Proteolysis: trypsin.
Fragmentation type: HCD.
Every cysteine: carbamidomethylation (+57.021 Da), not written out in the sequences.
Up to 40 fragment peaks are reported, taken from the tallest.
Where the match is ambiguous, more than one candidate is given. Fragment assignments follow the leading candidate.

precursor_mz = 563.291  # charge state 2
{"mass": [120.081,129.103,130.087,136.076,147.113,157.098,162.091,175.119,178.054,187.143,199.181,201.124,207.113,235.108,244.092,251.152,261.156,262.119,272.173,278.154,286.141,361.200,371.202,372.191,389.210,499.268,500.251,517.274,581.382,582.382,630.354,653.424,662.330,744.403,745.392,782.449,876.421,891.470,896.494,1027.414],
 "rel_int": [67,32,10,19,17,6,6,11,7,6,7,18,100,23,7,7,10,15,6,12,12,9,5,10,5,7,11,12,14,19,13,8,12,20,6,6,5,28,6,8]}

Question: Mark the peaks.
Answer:
| m/z | ion |
|---|---|
| 120.081 | immonium F |
| 129.103 | y1-H2O |
| 130.087 | y1-NH3 |
| 147.113 | y1 |
| 207.113 | a2 |
| 235.108 | b2 |
| 261.156 | y2 |
| 262.119 | internal-FN |
| 371.202 | y3-H2O |
| 372.191 | y3-NH3 |
| 500.251 | y4-NH3 |
| 517.274 | y4 |
| 630.354 | y5 |
| 744.403 | y6 |
| 891.470 | y7 |

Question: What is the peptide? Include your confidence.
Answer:
1. SFFNIQQNK: 0.99

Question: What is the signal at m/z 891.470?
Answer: The m/z 891.470 peak is y7, meaning the last 7 residues (FNIQQNK), charge 1+.

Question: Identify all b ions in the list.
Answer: b2.

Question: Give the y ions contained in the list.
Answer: y1, y2, y4, y5, y6 and y7.